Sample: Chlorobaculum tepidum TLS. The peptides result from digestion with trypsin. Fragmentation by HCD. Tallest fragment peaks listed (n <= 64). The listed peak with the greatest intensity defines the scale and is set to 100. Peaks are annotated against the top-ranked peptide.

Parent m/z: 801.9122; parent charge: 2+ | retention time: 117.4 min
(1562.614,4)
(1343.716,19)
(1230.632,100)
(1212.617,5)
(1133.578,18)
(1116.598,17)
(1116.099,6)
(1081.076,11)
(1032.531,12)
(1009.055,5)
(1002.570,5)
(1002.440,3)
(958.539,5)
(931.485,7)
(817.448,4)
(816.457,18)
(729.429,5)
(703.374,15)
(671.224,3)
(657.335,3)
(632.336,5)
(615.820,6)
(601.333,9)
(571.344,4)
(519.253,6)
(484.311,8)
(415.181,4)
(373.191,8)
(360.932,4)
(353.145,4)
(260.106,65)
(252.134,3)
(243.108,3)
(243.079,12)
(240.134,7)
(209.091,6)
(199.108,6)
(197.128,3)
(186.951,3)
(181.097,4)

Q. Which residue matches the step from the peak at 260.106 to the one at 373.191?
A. A gap of 113.085 fits leucine or isoleucine (L/I), residue mass 113.084.

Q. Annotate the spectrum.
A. 519.253 is y4 | 632.336 is y5 +I | 703.374 is y6 +A | 816.457 is y7 +I | 931.485 is y8 +D | 1032.531 is y9 +T | 1133.578 is y10 +T | 1230.632 is y11 +P | 615.820 is y11++ | 1343.716 is y12 +L | 260.106 is b2 +MQ | 373.191 is b3 +L | 243.079 is b2-NH3 | 181.097 is PT-H2O internal | 199.108 is PT internal | 415.181 is PTTD internal

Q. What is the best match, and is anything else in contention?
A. MQLPTTDIAIQTDR (confidence 0.99)

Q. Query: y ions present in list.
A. y4, y5, y6, y7, y8, y9, y10, y11 and y12.

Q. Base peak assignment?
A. m/z 1230.632 is assigned as y11, that is, the last 11 residues (PTTDIAIQTDR), charge 1+.